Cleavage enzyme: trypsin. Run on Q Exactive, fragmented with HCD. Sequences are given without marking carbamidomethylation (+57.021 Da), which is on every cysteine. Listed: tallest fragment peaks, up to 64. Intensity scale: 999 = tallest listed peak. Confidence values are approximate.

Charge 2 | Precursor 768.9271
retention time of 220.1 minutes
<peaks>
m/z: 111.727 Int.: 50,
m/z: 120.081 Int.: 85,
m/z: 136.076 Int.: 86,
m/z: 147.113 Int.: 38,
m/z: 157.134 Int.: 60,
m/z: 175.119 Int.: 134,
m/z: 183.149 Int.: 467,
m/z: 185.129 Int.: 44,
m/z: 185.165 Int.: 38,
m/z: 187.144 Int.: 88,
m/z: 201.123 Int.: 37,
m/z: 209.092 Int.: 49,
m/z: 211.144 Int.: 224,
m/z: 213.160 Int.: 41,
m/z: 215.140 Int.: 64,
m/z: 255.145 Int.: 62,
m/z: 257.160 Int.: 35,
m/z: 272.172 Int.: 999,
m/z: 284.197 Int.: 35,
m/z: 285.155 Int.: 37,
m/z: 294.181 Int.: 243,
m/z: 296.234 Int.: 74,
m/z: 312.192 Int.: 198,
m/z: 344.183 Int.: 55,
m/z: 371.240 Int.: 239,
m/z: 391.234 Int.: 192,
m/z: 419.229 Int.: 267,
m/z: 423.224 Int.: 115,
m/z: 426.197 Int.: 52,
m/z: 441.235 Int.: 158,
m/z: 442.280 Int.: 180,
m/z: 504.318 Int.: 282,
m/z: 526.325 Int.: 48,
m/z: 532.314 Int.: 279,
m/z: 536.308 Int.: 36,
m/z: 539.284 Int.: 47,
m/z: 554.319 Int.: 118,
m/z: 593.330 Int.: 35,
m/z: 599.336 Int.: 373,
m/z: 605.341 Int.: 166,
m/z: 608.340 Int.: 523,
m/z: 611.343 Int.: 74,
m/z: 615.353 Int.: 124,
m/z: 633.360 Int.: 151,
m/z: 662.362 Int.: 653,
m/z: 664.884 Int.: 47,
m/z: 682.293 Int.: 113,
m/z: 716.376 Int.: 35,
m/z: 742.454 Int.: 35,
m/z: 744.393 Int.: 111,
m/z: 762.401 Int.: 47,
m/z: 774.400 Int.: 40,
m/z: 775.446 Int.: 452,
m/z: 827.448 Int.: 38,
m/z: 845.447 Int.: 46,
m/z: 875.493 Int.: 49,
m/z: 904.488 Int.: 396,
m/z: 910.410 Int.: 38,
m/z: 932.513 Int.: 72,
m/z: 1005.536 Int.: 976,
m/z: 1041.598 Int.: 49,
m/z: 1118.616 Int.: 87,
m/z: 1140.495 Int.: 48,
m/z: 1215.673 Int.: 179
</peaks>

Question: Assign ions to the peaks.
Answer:
* 175.12 = y1 +R
* 272.17 = y2 +P
* 371.24 = y3 +V
* 442.28 = y4 +A
* 605.34 = y5 +Y
* 662.36 = y6 +G
* 775.45 = y7 +L
* 904.49 = y8 +E
* 1005.54 = y9 +T
* 1118.62 = y10 +L
* 1215.67 = y11 +P
* 608.34 = y11++
* 664.88 = y12++ +I
* 209.09 = b2 +(pyro)-QP
* 419.23 = b4 +IP
* 532.31 = b5 +L
* 633.36 = b6 +T
* 762.40 = b7 +E
* 875.49 = b8 +L
* 932.51 = b9 +G
* 255.15 = y2-NH3
* 599.34 = y11-H2O++
* 615.35 = b6-H2O
* 744.39 = b7-H2O
* 294.18 = a3
* 391.23 = a4
* 504.32 = a5
* 183.15 = internal PI-CO
* 187.14 = internal LT-CO
* 211.14 = internal PI
* 215.14 = internal LT
* 312.19 = internal PLT
* 344.18 = internal LTE
* 441.24 = internal PLTE
* 554.32 = internal PLTEL
* 611.34 = internal PLTELG
* 136.08 = imm Y

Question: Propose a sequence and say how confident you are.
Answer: (pyro)-QPIPLTELGYAVPR - confident, 99%

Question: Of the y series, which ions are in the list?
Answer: y1, y2, y3, y4, y5, y6, y7, y8, y9, y10, y11 and y12.

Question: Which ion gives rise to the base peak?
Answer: The m/z 272.172 peak is y2, meaning the last 2 residues (PR), charge 1+.

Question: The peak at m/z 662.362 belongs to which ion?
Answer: The peak at m/z 662.362 is y6: the last 6 residues (GYAVPR), charge 1+.